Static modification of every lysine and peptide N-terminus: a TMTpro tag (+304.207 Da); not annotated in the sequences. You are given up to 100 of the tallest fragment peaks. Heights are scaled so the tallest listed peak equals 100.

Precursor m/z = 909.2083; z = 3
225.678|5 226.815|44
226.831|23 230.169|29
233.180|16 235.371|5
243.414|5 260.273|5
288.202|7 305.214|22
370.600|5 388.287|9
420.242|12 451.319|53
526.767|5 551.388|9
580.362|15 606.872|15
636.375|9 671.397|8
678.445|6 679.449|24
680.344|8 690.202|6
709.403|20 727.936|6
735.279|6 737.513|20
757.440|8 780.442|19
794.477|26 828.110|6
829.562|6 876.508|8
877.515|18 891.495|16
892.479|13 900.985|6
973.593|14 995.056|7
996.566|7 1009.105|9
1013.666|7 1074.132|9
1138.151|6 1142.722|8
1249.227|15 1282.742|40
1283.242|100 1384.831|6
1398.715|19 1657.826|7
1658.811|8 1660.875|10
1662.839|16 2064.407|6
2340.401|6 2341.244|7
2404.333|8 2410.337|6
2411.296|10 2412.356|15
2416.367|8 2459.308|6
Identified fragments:
451.319	y1
580.362	y2
709.403	y3
780.442	y4
606.872	y5++
671.397	y6++
727.936	y7++
995.056	y11++
737.513	b1
1013.666	b3
636.375	b5++
1384.831	b6
757.440	b7++
973.593	b8++
1009.105	b9++
1138.151	b11++
305.214	cleaved tag
Suggested sequence: KYIEEIEKAEEK (secure)
Modifications: only the fixed ones | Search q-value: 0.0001 | Protein's organism: Bdellovibrio bacteriovorus | Measured neutral mass: 2724.603 Da | Order not shown by the fragments: Y2-I3

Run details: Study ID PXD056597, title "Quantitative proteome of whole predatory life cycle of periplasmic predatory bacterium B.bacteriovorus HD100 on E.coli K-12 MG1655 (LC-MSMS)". Species: Bdellovibrio bacteriovorus HD100. Sample details: strain: HD100 and K-12 MG1655; material: cell pellet; genotype: wild type; medium: Ca/HEPES buffer. Peptides were generated by digestion with trypsin. Note that the instrument was Orbitrap Fusion Lumos.